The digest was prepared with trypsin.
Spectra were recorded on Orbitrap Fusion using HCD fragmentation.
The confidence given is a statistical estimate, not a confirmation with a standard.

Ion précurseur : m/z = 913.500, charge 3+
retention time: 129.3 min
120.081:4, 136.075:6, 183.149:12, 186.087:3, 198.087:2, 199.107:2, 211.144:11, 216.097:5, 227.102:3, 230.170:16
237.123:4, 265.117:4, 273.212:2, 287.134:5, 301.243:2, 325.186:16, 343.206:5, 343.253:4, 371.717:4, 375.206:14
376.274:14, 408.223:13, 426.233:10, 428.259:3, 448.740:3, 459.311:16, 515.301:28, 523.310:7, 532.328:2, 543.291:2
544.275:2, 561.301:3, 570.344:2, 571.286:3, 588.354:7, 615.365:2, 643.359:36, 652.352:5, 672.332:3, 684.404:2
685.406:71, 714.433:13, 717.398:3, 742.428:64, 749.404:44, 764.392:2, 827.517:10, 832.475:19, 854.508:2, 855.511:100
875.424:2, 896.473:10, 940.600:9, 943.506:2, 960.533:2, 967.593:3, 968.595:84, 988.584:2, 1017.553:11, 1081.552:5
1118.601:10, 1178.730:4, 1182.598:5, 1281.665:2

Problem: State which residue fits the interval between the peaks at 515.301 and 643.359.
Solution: The gap equals 128.058 and corresponds to glutamine (Q), which has a residue mass of 128.059.

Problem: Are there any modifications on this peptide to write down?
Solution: Yes. To be listed: a TMT 6/10/11-plex tag on the N-terminus, oxidation on M19 and a TMT 6/10/11-plex tag on K20.

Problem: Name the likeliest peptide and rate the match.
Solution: [+229.1629]-LGDQVLIPLNTYTGQFPEM[+15.9949]K[+229.1629] [0.99]

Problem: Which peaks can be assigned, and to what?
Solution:
120.081 imm F
136.075 imm Y
183.149 int IP-CO
186.087 int GQ
198.087 int NT-H2O
199.107 int PE-CO
211.144 int IP
216.097 int NT
227.102 int PE
230.170 tag ion
237.123 int TY-CO
265.117 int TY
287.134 int TGQ
325.186 int PLN
343.206 y_4-CH4SO²⁺
343.253 b_1
375.206 y_4²⁺
376.274 y_1
426.233 int PLNT
448.740 y_5²⁺
459.311 y_2-CH4SO
515.301 b_3
523.310 y_2
588.354 y_3-CH4SO
615.365 a_4
643.359 b_4
652.352 y_3
685.406 y_4-CH4SO
714.433 a_5
742.428 b_5
749.404 y_4
827.517 a_6
832.475 y_5-CH4SO
855.511 b_6
896.473 y_5
940.600 a_7
960.533 y_6-CH4SO
968.595 b_7
1017.553 y_7-CH4SO
1081.552 y_7
1118.601 y_8-CH4SO
1178.730 b_9
1182.598 y_8
1281.665 y_9-CH4SO